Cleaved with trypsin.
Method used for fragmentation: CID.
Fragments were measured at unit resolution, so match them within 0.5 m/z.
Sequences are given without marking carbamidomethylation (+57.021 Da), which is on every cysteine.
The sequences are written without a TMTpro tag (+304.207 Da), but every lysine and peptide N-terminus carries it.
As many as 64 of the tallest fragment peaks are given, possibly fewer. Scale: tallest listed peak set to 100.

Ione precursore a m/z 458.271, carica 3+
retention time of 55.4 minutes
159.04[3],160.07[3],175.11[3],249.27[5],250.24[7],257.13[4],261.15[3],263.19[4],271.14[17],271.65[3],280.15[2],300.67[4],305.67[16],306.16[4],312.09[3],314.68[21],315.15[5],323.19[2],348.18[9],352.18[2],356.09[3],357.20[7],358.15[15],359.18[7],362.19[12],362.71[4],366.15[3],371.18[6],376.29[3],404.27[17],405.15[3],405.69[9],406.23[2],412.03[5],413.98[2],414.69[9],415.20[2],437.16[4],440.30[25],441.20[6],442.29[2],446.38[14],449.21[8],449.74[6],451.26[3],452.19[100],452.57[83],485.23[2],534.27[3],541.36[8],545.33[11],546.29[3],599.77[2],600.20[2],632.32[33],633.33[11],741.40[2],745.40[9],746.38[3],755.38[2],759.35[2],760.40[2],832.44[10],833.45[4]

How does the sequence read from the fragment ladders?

For precursor m/z 458.271 and charge 3+: neutral mass 1371.791 Da.

y series, read from the C-terminus, starting from water plus a proton (19.018):
y1 175.11: +156.09 = R
y ion 545.33: +370.22 = a gap that this step does not resolve
y ion 632.32: +86.99 = S
y ion 745.40: +113.08 = L/I
y ion 832.44: +87.04 = S
From the end of the y ladder to the whole peptide (MH+): 540.36 = perhaps H + V, after taking off the terminal +304.21 (order unknown)

In the b series, reading runs from the N-terminus and begins at a proton (1.007):
b1 404.27: +403.26 = V with the terminal +304.21
b2 541.36: +137.09 = H
b4 741.40: +200.04 = perhaps A + E, or L/I + S, or T + V (order unknown)

The steps fix VHSLS(370.22 Da)R, where a mass stands for residues that they leave open. Mass does not tell L from I, so L stands for either.

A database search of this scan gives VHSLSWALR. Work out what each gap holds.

370.22 Da is WAL, whose residues add up to 370.200.
The whole peptide comes to 1371.795 Da, against 1371.791 measured.

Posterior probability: 99%
Explained peaks:
| m/z | ion |
|---|---|
| 452.19 | precursor-H2O+++ |
| 632.32 | y5+ |
| 314.68 | b3++ |
| 404.27 | b1+ |
| 271.14 | y2-NH3+ or b2++ |
| 362.19 | b4-H2O++ |
| 545.33 | y4+ |
| 633.33 | y5+ iso1 |
| 832.44 | y7+ |
| 405.69 | b5-H2O++ |
| 745.40 | y6+ |
| 414.69 | b5++ |
| 541.36 | b2+ |
| 371.18 | b4++ |
| 833.45 | y7+ iso1 |
| 405.15 | b1+ iso1 |
| 546.29 | y4+ iso1 |
| 746.38 | y6+ iso1 |
| 159.04 | immonium W |
| 175.11 | y1+ |
| 376.29 | a1+ |
| 485.23 | y8++ |
| 741.40 | b4+ |